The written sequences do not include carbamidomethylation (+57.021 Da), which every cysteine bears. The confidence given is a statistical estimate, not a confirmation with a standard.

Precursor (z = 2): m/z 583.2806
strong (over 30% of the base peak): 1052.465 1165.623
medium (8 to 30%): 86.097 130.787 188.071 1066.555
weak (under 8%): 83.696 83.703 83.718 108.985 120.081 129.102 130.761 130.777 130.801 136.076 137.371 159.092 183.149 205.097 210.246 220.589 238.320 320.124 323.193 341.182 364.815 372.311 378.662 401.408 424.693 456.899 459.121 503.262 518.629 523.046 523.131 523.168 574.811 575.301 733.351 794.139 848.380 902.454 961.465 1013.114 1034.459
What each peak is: 1052.465 -> y8, 86.097 -> immonium L/I, 205.097 -> y1, 320.124 -> y2, 1034.459 -> y8-18, 136.076 -> immonium Y, 159.092 -> immonium W, 961.465 -> b8, 733.351 -> internal-PDKQYT, 341.182 -> internal-PDK, 183.149 -> a2
Leading candidate: IPDKQYTDW - very likely, 90%
Modifications: none | Chemical formula: C54H76N12O17 | Error: +1.3 ppm | Backbone bonds with an ion: 3 of 8 | Protein match: U3 small nucleolar RNA-associated protein 4 homolog (UTP4, Q969X6) | Taxon: Homo sapiens

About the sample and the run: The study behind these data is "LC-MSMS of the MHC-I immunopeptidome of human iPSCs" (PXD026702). Sampled organism(s): Homo sapiens. Enzyme field: none; sample not digested. Recorded on Q Exactive HF.